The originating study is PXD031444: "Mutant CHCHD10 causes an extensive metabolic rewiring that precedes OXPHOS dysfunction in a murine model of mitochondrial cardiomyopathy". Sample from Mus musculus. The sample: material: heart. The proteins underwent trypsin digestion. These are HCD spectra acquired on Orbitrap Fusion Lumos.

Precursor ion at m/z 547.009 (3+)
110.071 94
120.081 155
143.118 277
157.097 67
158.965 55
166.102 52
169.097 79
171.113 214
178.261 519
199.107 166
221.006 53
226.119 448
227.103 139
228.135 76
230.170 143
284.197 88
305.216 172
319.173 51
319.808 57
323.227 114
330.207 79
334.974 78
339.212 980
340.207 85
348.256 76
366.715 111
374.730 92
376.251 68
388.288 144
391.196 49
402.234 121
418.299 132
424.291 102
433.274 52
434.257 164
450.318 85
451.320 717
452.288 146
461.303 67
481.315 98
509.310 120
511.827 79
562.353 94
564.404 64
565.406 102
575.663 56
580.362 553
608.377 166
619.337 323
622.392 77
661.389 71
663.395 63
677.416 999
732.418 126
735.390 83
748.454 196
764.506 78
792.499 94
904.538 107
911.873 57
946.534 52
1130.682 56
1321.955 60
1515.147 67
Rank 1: GLIPQLIGVAPEK(+304.21) [0.65]; else GLLPQLLGVAPEK(+304.21) [0.35]
I/L variants: identical fragment masses.
Observed mass: 1638.005 Da
Identified fragments, assuming the first:
y1	451.32
y2	580.36
y3	677.42
y3(2+)	339.21
y4	748.45
y4(2+)	374.73
y6	904.54
b2	171.11
b3	284.20
b5	509.31
b6	622.39
b8	792.50
y2-18	562.35
y3-18(2+)	330.21
a2	143.12
a5	481.32
a8	764.51
int GV	157.10
int AP	169.10
int PE-28	199.11
int PQ	226.12
int PE	227.10
int GVA	228.14
int LIPQ	452.29
int PQLIGV	608.38
intact tag	305.22